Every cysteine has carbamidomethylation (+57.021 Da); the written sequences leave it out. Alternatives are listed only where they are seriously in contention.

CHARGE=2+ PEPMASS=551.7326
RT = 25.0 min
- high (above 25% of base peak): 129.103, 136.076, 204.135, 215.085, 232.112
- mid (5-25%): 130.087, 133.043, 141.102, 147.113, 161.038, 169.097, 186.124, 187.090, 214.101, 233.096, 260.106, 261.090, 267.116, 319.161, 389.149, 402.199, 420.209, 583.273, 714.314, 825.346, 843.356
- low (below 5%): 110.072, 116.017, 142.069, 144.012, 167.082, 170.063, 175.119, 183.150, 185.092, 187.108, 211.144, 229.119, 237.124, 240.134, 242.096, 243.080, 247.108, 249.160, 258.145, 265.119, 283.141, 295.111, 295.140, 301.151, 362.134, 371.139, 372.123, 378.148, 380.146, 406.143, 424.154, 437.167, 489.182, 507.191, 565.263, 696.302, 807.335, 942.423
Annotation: 147.113 y1+, 204.135 y2+, 319.161 y3+, 420.209 y4+, 583.273 y5+, 714.314 y6+, 843.356 y7+, 942.423 y8+, 260.106 b2+, 389.149 b3+, 129.103 y1-H2O+, 130.087 y1-NH3+, 186.124 y2-H2O+, 187.108 y2-NH3+, 301.151 y3-H2O+, 402.199 y4-H2O+, 565.263 y5-H2O+, 696.302 y6-H2O+, 825.346 y7-H2O+, 242.096 b2-H2O+, 371.139 b3-H2O+, 133.043 a1+, 232.112 a2+, 229.119 internal-VE, 233.096 internal-EM-CO, 237.124 internal-YT-CO, 243.080 internal-EM-H2O, 247.108 internal-YT-H2O, 261.090 internal-EM, 265.119 internal-YT, 267.116 internal-MY-CO, 295.111 internal-MY, 362.134 internal-YTD-H2O, 380.146 internal-YTD, 406.143 internal-EMY-H2O, 424.154 internal-EMY, 437.167 internal-YTDG, 136.076 imm Y
Best candidate: CVEMYTDGK
Certainty: 99%
Calculated monoisotopic mass: 1101.4471 Da
Precursor error: +3.2 ppm
Intensity explained: 75%
Bond coverage: 8 of 8
Precursor neutral mass: 1101.451 Da

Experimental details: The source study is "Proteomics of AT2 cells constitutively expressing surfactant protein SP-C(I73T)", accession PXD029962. Species sampled: Mus musculus. Sample conditions: strain: C57BL/6J; material: isolated lung alveolar type 2 cells; genotype: Sftpc I73T knock-in with Emc3 deletion in AT2 cells (I73T/CreERT;Emc3 flox/flox). Digestion protease: trypsin. How were the spectra acquired? On Q Exactive HF, using HCD.